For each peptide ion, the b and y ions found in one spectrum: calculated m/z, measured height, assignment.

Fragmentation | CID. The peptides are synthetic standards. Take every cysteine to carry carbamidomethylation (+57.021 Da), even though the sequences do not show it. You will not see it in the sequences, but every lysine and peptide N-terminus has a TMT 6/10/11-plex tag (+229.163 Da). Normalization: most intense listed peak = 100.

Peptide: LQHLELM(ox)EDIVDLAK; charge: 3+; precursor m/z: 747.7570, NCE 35
343.254	2	b(1)
361.232	1	b(4)^2
376.276	52	y(1)
425.753	4	b(5)^2
447.313	76	y(2)
471.313	3	b(2)
482.295	4	b(6)^2
555.813	13	b(7)^2
560.397	32	y(3)
608.372	4	b(3)
620.334	18	b(8)^2
675.424	69	y(4)
677.847	100	b(9)^2
696.386	2	y(10)^2
721.456	7	b(4)
734.389	56	b(10)^2
774.492	54	y(5)
783.924	51	b(11)^2
817.450	2	y(12)^2
841.437	91	b(12)^2
850.498	7	b(5)
885.979	2	y(13)^2
887.576	9	y(6)
897.979	56	b(13)^2
933.498	96	b(14)^2
963.582	4	b(6)
1002.603	5	y(7)
1110.618	2	b(7)
1131.646	3	y(8)
1278.681	1	y(9)

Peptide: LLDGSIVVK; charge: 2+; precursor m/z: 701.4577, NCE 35
343.254	23	b(1)
344.252	2	y(4)^2
376.276	31	y(1)
456.338	16	b(2)
473.792	2	y(7)^2
475.344	25	y(2)
571.365	100	b(3)
574.413	24	y(3)
628.387	6	b(4)
715.419	14	b(5)
774.529	6	y(5)
828.503	18	b(6)
831.550	91	y(6)
927.571	23	b(7)
946.577	22	y(7)
1026.640	17	b(8)
1059.661	23	y(8)

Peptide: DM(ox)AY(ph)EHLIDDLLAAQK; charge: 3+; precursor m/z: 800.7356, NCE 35
345.197	2	b(1)
376.276	19	y(1)
504.334	31	y(2)
536.704	13	b(6)^2
575.371	54	y(3)
593.246	11	b(7)^2
646.409	59	y(4)
649.788	17	b(8)^2
707.302	22	b(9)^2
733.432	7	y(11)^2
759.493	26	y(5)
764.815	61	b(10)^2
806.299	1	b(4)
821.357	66	b(11)^2
872.577	11	y(6)
877.899	88	b(12)^2
913.418	100	b(13)^2
935.342	3	b(5)
948.936	56	b(14)^2
987.604	7	y(7)
1012.966	34	b(15)^2
1028.505	2	y(15)^2
1072.401	3	b(6)
1102.631	10	y(8)
1185.485	2	b(7)
1215.715	7	y(9)

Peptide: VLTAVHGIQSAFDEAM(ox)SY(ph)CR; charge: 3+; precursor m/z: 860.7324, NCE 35
289.593	1	y(3)^2
329.239	8	b(1)
333.109	2	y(4)^2
335.150	4	y(2)
406.627	1	y(5)^2
425.771	23	b(6)^2
442.323	11	b(2)
454.282	74	b(7)^2
506.667	6	y(7)^2
510.824	50	b(8)^2
543.370	21	b(3)
564.180	5	y(8)^2
574.853	56	b(9)^2
578.179	11	y(3)
614.407	33	b(4)
618.369	32	b(10)^2
637.715	9	y(9)^2
653.888	34	b(11)^2
665.211	31	y(4)
673.233	15	y(10)^2
713.476	92	b(5)
716.749	12	y(11)^2
727.422	35	b(12)^2
780.778	28	y(12)^2
784.935	100	b(13)^2
812.247	55	y(5)
837.320	46	y(13)^2
849.457	53	b(14)^2
850.535	23	b(6)
865.831	3	y(14)^2
883.284	24	y(6)
884.975	20	b(15)^2
907.556	15	b(7)
934.361	24	y(15)^2
958.493	29	b(16)^2
983.895	10	y(16)^2
1002.009	12	b(17)^2
1012.326	22	y(7)
1019.413	11	y(17)^2
1020.640	21	b(8)
1123.524	20	b(18)^2
1126.479	7	y(19)^2
1127.353	34	y(8)
1148.699	8	b(9)
1203.539	18	b(19)^2
1235.731	3	b(10)
1274.422	37	y(9)
1306.768	4	b(11)
1345.459	26	y(10)
1432.491	17	y(11)
1453.836	1	b(12)
1673.634	2	y(13)
1730.655	4	y(14)

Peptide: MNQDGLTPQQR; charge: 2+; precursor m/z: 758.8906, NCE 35
303.178	1	y(2)
361.211	6	b(1)
475.254	5	b(2)
528.289	20	y(4)
603.312	5	b(3)
629.337	8	y(5)
718.339	96	b(4)
742.421	2	y(6)
775.361	4	b(5)
799.442	100	y(7)
888.445	12	b(6)
914.469	8	y(8)
989.492	25	b(7)
1042.528	2	y(9)
1156.571	12	y(10)
1214.604	4	b(9)
1342.662	6	b(10)

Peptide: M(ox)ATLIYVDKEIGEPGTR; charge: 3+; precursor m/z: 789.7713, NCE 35
430.241	75	y(4)
608.348	88	y(9)^2
775.459	12	b(5)
819.962	12	b(10)^2
938.522	12	b(6)
969.537	100	b(13)^2
1152.617	25	b(8)

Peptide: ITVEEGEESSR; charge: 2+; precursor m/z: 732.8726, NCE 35
262.151	2	y(2)
332.648	3	y(6)^2
343.254	25	b(1)
349.183	22	y(3)
444.302	19	b(2)
478.226	31	y(4)
543.370	17	b(3)
607.268	3	y(5)
664.290	52	y(6)
672.413	45	b(4)
793.332	37	y(7)
801.456	49	b(5)
858.477	12	b(6)
922.375	29	y(8)
987.520	51	b(7)
1021.443	23	y(9)
1116.562	45	b(8)
1122.491	100	y(10)
1203.594	11	b(9)
1290.626	7	b(10)

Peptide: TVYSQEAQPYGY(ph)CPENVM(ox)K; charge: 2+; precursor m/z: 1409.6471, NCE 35
430.286	2	b(2)
523.311	3	y(2)
593.350	8	b(3)
622.380	2	y(3)
680.382	6	b(4)
736.422	6	y(4)
808.440	11	b(5)
865.465	2	y(5)
937.483	25	b(6)
962.518	12	y(6)
1008.520	29	b(7)
1113.476	2	y(16)^2
1122.548	12	y(7)
1136.578	100	b(8)
1195.008	1	y(17)^2
1233.631	3	b(9)
1244.542	2	y(18)^2
1365.578	4	y(8)
1396.695	5	b(10)
1422.600	6	y(9)
1453.716	3	b(11)
1585.663	11	y(10)
1682.716	51	y(11)
1696.746	7	b(12)
1856.776	5	b(13)
1881.811	7	y(13)